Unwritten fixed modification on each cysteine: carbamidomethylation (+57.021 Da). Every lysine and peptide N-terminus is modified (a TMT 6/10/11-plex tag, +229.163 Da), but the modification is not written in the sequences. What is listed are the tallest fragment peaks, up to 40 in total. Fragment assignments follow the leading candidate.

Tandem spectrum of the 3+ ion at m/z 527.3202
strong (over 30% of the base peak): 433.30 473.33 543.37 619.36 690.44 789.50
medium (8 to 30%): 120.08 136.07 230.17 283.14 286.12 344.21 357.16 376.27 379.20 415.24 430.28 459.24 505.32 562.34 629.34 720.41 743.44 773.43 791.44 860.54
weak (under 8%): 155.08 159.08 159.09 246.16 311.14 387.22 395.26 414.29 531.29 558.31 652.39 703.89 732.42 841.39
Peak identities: 376.27 (y1); 433.30 (y2); 562.34 (y3); 619.36 (y4); 720.41 (y5); 791.44 (y6); 430.28 (b2); 543.37 (b3); 690.44 (b4); 789.50 (b5); 860.54 (b6); 773.43 (y6-H2O); 387.22 (y6-H2O++); 159.08 (int(TG)); 120.08 (Imm-F); 230.17 (cleaved tag)
Top hit: TVIFVATGEGK, high
PTMs: only the fixed ones; Molecular formula: C67[13C]8H124N14[15N]2O20; Precursor mass error: +0.1 ppm; Organism: Felis catus; Observed mass: 1578.939 Da; Order not fixed by the main ion series: T1-V2

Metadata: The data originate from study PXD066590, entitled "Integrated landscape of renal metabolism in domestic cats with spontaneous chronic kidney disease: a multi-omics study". The origin of the sample is Felis catus. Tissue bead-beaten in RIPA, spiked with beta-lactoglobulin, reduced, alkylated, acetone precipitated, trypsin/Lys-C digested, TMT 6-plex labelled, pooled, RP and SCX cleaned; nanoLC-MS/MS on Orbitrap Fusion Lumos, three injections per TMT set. Recorded for this sample: material: kidney cortex. Enzyme: trypsin. Measured on Orbitrap Fusion Lumos.